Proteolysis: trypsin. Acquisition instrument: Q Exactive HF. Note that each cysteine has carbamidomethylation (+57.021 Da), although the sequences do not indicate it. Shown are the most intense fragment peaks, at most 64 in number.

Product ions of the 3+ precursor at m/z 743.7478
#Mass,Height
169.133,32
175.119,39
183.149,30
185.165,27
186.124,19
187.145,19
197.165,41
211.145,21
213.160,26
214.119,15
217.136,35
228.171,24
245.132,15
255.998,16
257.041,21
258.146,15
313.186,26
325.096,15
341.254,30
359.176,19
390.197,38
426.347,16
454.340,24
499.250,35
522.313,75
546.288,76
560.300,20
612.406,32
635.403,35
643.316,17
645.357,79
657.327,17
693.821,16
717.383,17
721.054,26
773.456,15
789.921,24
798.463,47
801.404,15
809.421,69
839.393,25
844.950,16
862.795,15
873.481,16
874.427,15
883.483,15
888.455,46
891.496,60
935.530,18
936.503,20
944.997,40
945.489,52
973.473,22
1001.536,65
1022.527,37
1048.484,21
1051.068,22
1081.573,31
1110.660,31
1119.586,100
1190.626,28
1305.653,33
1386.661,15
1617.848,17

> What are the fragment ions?
390.197 y3, 245.132 y4^2, 546.288 y5, 645.357 y6, 891.496 y8, 1022.527 y9, 1119.586 y10, 560.300 y10^2, 1190.626 y11, 1305.653 y12, 717.383 y13^2, 1617.848 y15, 809.421 y15^2, 844.950 y16^2, 888.455 y17^2, 944.997 y18^2, 1001.536 y19^2, 1051.068 y20^2, 228.171 b2, 341.254 b3, 454.340 b4, 612.406 b6, 1110.660 b11, 258.146 y2-H2O, 873.481 y8-H2O, 211.145 b2-NH3, 426.347 a4, 185.165 internal VI-CO, 186.124 internal VN-CO, 213.160 internal VI, 214.119 internal VN, 313.186 internal PSK, 499.250 internal PSKDA

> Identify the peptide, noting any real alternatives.
KVIISAPSKDAPMFVVGVNEK
Probability: 99%